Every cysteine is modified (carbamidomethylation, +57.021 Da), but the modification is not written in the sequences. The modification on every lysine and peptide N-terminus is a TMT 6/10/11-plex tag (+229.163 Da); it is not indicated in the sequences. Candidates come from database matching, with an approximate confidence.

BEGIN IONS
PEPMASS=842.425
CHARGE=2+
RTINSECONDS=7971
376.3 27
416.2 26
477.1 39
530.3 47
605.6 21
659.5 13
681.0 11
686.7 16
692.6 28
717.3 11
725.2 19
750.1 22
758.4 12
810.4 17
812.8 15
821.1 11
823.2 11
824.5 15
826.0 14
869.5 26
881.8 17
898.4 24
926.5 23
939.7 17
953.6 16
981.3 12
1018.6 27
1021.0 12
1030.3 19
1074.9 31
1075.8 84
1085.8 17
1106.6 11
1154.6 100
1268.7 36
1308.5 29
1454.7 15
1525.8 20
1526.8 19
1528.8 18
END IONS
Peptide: WNPMGGFCEK (very strong)
Matched intensity: 35%; Bonds covered: 5 of 9; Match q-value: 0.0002; Taxon: Homo sapiens; Order taken from the database: P3-M4, G6-E9
Peak identities: y8 1154.6, b2 530.3, y9 1268.7, b9 1308.5, y1 376.3, b1 416.2, y5 869.5, y6 926.5, b4 758.4

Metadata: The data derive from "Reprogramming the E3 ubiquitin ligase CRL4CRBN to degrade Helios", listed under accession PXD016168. Organism of origin: Homo sapiens. The sample: run type: fraction series; strain: Jurkat; material: cells; health: T-cell acute lymphoblastic leukemia cell line; time: 4 hours; tmt channels: vehicle (DMSO) x3, ALV1 1 µM, ALV2 1 µM; fraction: 8. Peptides were produced with trypsin as the protease. Acquisition details: instrument Orbitrap Fusion Lumos, fragmentation CID. MS2 resolution: low (0.5 m/z tolerance).